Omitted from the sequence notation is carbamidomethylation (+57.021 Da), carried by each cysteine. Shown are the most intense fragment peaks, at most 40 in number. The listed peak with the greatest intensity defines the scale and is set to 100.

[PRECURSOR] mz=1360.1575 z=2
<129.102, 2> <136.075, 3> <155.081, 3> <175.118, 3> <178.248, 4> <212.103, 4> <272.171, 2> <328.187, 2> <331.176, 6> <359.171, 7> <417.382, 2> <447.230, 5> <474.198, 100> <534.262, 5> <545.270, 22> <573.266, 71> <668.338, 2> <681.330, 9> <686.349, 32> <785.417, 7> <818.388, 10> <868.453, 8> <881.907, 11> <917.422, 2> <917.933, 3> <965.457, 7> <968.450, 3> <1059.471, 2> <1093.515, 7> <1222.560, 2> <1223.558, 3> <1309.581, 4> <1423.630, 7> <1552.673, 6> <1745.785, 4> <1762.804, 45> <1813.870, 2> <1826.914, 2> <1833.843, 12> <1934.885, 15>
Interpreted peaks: y1 +R at 175.118, y4 +GQS at 447.230, y5 +S at 534.262, y6 +F at 681.330, y7 +H at 818.388, y8 +F at 965.457, y9 +Q at 1093.515, y10 +E at 1222.560, y11 +S at 1309.581, y12 +N at 1423.630, y13 +E at 1552.673, y15 +PI at 1762.804, y15²⁺ at 881.907, y16 +A at 1833.843, y16²⁺ at 917.422, y17 +T at 1934.885, b2 +[Delta:H(2)C(2)]-AG at 155.081, b3 +G at 212.103, b4 +F at 359.171, b5 +D at 474.198, b6 +V at 573.266, b7 +L at 686.349, b8 +V at 785.417, y15-NH3 at 1745.785, b7-H2O at 668.338, b9-H2O at 868.453, a4 at 331.176, a6 at 545.270, int. DVL at 328.187, y10 iso1 at 1223.558
Match: [Delta:H(2)C(2)]-AGGFDVLVTAPIENSEQFHFSGQSR
P(correct): 90%
Modified residues: an acetaldehyde adduct on the N-terminus; Bond coverage: 20 of 24; Observed mass: 2718.300 Da; Order taken from the database: A1-G2, P11-I12, G22-S24

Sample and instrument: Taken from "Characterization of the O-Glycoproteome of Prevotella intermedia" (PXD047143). Species: Prevotella intermedia ATCC 25611 = DSM 20706. Experimental condition: strain: ATCC 25611. The proteins had been digested by trypsin. Tandem mass spectra were obtained on Orbitrap Fusion Lumos.